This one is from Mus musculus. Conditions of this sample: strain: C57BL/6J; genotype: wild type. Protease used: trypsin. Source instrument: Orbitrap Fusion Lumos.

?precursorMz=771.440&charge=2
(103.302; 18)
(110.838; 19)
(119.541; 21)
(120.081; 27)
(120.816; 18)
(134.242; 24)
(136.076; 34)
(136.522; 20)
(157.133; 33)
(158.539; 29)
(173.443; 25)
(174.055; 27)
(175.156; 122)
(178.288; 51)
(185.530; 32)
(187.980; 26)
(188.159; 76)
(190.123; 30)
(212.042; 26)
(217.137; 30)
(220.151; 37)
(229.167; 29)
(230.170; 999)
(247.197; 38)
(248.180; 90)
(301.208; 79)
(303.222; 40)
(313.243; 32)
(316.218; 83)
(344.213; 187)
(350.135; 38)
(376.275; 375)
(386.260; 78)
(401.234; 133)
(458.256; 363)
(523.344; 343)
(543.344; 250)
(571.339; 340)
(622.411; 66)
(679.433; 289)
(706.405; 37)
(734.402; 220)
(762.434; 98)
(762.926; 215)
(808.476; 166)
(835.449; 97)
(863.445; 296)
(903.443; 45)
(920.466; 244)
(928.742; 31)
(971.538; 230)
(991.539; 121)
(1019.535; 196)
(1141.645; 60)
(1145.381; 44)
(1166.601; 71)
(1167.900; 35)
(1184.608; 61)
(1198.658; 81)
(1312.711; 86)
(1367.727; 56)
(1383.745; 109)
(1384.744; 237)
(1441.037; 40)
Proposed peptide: (tmt)-NGGIYEGVFK(tmt)
How sure: 0.99
Calculated monoisotopic mass: 1540.8655 Da
Bond coverage: 9 of 9
Taxon: Mus musculus
Order not fixed by the main ion series: none
Fragment matches: 120.08 is imm(F); 136.08 is imm(Y); 230.17 is whole tag; 316.22 is a1; 344.21 is b1; 350.14 is internal YEG; 376.28 is y1; 401.23 is b2; 458.26 is b3; 523.34 is y2; 543.34 is a4; 571.34 is b4; 622.41 is y3; 679.43 is y4; 706.41 is a5; 734.40 is b5; 762.43 is p-H2O++; 762.93 is p-NH3++; 808.48 is y5; 835.45 is a6; 863.45 is b6; 903.44 is b7-NH3; 920.47 is b7; 971.54 is y6; 991.54 is a8; 1019.54 is b8; 1141.65 is y8; 1166.60 is b9; 1198.66 is y9